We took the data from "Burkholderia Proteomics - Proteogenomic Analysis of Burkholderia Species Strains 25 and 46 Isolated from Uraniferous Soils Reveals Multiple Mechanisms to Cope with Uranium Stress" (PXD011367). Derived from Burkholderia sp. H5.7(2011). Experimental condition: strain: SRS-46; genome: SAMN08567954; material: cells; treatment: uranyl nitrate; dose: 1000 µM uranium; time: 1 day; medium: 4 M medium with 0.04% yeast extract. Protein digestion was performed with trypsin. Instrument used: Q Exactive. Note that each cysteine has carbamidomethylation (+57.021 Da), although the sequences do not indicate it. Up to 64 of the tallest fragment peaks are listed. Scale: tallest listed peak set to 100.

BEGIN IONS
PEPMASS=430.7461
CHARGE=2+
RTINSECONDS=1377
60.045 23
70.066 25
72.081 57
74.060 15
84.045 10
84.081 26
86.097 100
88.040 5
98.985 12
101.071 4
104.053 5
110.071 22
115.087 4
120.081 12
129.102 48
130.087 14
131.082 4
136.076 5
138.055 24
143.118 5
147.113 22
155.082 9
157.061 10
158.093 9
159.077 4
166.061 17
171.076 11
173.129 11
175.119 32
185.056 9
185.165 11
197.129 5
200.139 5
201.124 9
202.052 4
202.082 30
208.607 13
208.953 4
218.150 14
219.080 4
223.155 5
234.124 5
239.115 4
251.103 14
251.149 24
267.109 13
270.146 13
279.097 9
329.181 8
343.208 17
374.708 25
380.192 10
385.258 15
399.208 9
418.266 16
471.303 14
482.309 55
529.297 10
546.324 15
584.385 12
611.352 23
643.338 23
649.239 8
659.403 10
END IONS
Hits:
1) SNIQSIAK (confidence 99%)
Molecular formula: C36H65N11O13 | Monoisotopic mass: 859.4763 Da | Mass error: +1.5 ppm | Cleavages seen: 5 of 7 | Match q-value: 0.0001 | Protein match: Chaperone protein ClpB (clpB, A0A1R1JGP8) | Location: 774-781 | Measured neutral mass: 859.478 Da
Explained peaks:
m/z 147.11: y1
m/z 218.15: y2
m/z 418.27: y4
m/z 546.32: y5
m/z 659.40: y6
m/z 202.08: b2
m/z 643.34: b6
m/z 129.10: y1-H2O
m/z 130.09: y1-NH3
m/z 200.14: y2-H2O
m/z 201.12: y2-NH3
m/z 529.30: y5-NH3
m/z 185.06: b2-NH3
m/z 60.05: a1
m/z 329.18: internal IQS
m/z 84.05: immonium Q-NH3
m/z 84.08: immonium K-NH3
m/z 86.10: immonium L/I
m/z 101.07: immonium Q